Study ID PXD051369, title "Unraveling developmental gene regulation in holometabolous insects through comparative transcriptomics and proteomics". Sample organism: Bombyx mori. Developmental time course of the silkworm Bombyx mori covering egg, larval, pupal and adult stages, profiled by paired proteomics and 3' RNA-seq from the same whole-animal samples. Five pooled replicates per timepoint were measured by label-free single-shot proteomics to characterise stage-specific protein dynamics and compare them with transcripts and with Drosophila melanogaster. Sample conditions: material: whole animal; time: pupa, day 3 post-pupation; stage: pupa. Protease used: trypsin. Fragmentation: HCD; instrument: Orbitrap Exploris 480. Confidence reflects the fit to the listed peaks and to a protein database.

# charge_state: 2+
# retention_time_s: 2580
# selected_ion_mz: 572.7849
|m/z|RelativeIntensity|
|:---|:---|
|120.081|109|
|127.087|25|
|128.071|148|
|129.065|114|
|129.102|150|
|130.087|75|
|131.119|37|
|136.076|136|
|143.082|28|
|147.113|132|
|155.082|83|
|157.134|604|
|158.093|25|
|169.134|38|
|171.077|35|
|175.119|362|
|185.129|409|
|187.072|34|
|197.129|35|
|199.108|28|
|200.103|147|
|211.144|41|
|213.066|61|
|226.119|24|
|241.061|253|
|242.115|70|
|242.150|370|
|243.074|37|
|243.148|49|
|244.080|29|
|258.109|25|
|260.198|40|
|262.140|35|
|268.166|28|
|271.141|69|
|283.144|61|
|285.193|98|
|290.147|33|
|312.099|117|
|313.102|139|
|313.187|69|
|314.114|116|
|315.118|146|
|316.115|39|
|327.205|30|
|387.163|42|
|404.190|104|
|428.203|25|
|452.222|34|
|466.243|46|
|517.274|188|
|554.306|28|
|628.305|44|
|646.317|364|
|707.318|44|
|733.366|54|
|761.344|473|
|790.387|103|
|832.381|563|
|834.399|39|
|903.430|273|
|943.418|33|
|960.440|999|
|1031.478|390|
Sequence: LAGAADELNDR (prob. 0.99)
Modifications: none | Elemental formula: C46H77N15O19 | Monoisotopic mass: 1143.5520 Da | Matched intensity: 65% | Cleavages seen: 10 of 10 | From protein: Microvitellogenin-like (A0A8R2DPG3) | Residues whose order the peaks leave open: none
Fragment matches: 129.065 internal-AG | 143.082 internal-AA | 157.134 a2 | 158.093 y1-NH3 | 175.119 y1 | 185.129 b2 | 187.072 internal-AD | 200.103 internal-AGA | 242.150 b3 | 258.109 internal-AAD | 271.141 internal-AGAA | 285.193 a4 | 290.147 y2 | 313.187 b4 | 316.115 internal-ADE | 387.163 y3-NH3 | 404.190 y3 | 517.274 y4 | 646.317 y5 | 761.344 y6 | 832.381 y7 | 943.418 y9-NH3 | 960.440 y9 | 1031.478 y10